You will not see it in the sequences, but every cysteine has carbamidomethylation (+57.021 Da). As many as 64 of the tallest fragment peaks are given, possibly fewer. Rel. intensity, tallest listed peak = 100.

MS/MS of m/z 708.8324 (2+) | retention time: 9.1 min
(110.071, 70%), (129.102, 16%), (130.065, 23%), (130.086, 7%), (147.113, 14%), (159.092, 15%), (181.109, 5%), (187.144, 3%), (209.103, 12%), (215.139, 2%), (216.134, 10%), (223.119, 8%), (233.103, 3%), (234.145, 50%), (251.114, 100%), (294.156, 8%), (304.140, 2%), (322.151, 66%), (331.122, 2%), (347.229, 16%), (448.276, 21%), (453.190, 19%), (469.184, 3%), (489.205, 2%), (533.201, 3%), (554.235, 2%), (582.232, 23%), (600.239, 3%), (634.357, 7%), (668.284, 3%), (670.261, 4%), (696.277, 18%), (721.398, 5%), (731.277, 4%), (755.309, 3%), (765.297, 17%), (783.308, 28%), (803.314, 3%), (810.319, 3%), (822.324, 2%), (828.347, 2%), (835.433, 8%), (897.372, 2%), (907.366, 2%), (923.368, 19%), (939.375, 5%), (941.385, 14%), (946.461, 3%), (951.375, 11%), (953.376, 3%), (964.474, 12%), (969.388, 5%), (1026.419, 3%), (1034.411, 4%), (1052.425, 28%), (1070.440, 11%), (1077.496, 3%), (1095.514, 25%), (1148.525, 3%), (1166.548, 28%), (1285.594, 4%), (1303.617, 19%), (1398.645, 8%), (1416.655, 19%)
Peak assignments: {"110.071": "imm(H)", "129.102": "y1-H2O", "130.086": "y1-NH3", "147.113": "y1", "159.092": "imm(W)", "181.109": "HA-CO internal", "187.144": "TI-CO internal", "209.103": "HA internal", "215.139": "TI internal", "216.134": "y2-H2O", "223.119": "a2", "233.103": "b2-H2O", "234.145": "y2", "251.114": "b2", "294.156": "a3", "304.140": "b3-H2O", "322.151": "b3", "331.122": "ENS internal", "347.229": "y3", "448.276": "y4", "453.190": "b4", "469.184": "HAME internal", "554.235": "a5", "582.232": "b5", "634.357": "y5", "668.284": "a6", "696.277": "b6", "755.309": "a7", "765.297": "b7-H2O", "783.308": "b7", "835.433": "y7", "946.461": "y8-H2O", "951.375": "b8-H2O", "964.474": "y8", "969.388": "b8", "1052.425": "b9-H2O", "1070.440": "b9", "1077.496": "y9-H2O", "1095.514": "y9", "1166.548": "y10", "1285.594": "y11-H2O", "1303.617": "y11", "1416.655": "precursor"}
Potential peptides:
#1 [+42.0106]-AHAMENSWTISK (99%)
Chemical formula: C61H93N17O20S
Bonds covered: 11 of 11
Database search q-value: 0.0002
Measured neutral mass: 1415.650 Da
Order taken from the database: none

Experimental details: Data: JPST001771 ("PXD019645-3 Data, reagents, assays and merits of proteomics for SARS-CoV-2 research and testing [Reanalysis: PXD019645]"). The proteins were cleaved with trypsin. Measured on Orbitrap Fusion Lumos.